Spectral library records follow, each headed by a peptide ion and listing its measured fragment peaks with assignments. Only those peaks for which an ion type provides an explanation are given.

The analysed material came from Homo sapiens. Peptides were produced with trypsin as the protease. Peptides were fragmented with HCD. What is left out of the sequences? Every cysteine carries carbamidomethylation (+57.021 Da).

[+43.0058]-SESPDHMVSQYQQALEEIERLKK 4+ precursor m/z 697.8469
	199.072;28 <int ES-H2O>
	217.082;35 <int ES>
	242.077;35 <b2-H2O>
	292.129;19 <int QY>
	544.393;21 <y4>
	579.352;19 <y9^2+>
	614.868;44 <y10^2+>
	669.888;20 <y11-H2O^2+>
	670.391;40 <y11-NH3^2+>
	673.444;19 <y5>
	678.896;55 <y11^2+>
	734.419;65 <y12-NH3^2+>
	742.926;51 <y12^2+>
	744.062;21 <y18^3+>
	744.398;35 <y18^3+ 13C>
	786.524;19 <y6>
	814.762;31 <y20^3+>
	824.459;81 <y13^2+>
	827.301;30 <b7>
	843.768;49 <y21^3+>
	844.099;100 <y21^3+ 13C>
	915.578;32 <y7>
	926.365;34 <b8>
	932.004;54 <y15^2+>
	981.537;29 <y16^2+>
	1044.606;59 <y8>
	1047.059;26 <y17^2+>
	1141.451;20 <b10>
	1157.699;42 <y9>
	1228.728;41 <y10>
	1356.796;24 <y11>
Estimated confidence: confident, 99%

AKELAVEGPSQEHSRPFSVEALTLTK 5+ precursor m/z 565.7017
	101.071;13 <Q immonium>
	102.055;52 <E immonium>
	110.071;18 <H immonium>
	120.081;45 <F immonium>
	127.086;15 <int GP-CO>
	129.102;100 <y1-H2O>
	130.086;22 <y1-NH3>
	147.112;42 <y1>
	155.081;10 <int GP>
	187.107;12 <int SV>
	187.143;34 <int LT-CO>
	200.139;19 <b2>
	201.123;14 <int VE-CO>
	215.138;24 <int LT>
	229.117;11 <int VE>
	230.149;12 <y2-H2O>
	248.159;34 <y2>
	314.172;9 <int ELA>
	361.243;11 <y3>
	442.265;22 <b4>
	462.296;15 <y4>
	485.307;10 <a5>
	513.302;81 <b5>
	612.371;31 <b6>
	646.415;10 <y6>
	676.356;41 <y18^3+>
	695.361;69 <y19^3+>
	724.906;18 <y13^2+>
	738.376;21 <y20^3+>
	775.449;10 <y7>
	793.438;27 <y14^2+>
	857.956;19 <y15^2+>
	965.502;13 <y17^2+>
Estimated confidence: confident, 99%

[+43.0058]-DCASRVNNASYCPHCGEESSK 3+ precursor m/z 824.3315
	207.124;4 <int PH-CO>
	234.146;14 <y2>
	235.119;7 <int PH>
	319.069;5 <b2>
	321.177;17 <y3>
	450.220;8 <y4>
	467.191;18 <y8^2+>
	480.703;8 <b8^2+>
	515.716;46 <y9^2+>
	595.726;6 <y10^2+>
	636.281;15 <y6>
	677.268;4 <y11^2+>
	720.781;5 <y12^2+>
	732.312;6 <b6>
	771.653;16 <y20^3+>
	796.315;33 <y7>
	818.329;15 <precursor-H2O^3+>
	818.659;31 <precursor-NH3^3+>
	846.341;12 <b7>
	933.380;28 <y8>
	960.411;20 <b8>
	1012.411;18 <y9-H2O>
	1030.427;100 <y9>
	1075.908;13 <b18^2+>
	1100.458;22 <b10-H2O>
	1118.461;45 <b10>
	1119.442;25 <b19^2+>
	1190.458;20 <y10>
	1281.514;34 <b11>
	1353.509;14 <y11>
	1413.562;8 <a12>
	1440.571;6 <y12>
	1441.557;54 <b12>
Estimated confidence: confident, 99%

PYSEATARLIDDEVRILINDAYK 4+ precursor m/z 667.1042
	233.128;89 <a2>
	261.123;26 <b2>
	310.176;25 <y2>
	348.156;7 <b3>
	381.213;22 <y3>
	477.197;4 <b4>
	602.856;33 <y10^2+>
	610.287;4 <y5>
	662.603;5 <precursor-H2O^4+>
	662.850;12 <precursor-NH3^4+>
	663.102;10 <precursor-NH3^4+ 13C>
	723.369;4 <y6>
	724.891;23 <y12^2+>
	730.402;15 <y19^3+>
	762.397;9 <b20^3+>
	773.420;9 <y20^3+>
	802.430;100 <y21^3+>
	836.459;5 <y7>
	856.783;70 <y22^3+>
	949.534;4 <y8>
	1143.087;12 <b20^2+>
	1178.620;5 <b21^2+>
	1179.122;9 <b21^2+ 13C>
Estimated confidence: confident, 99%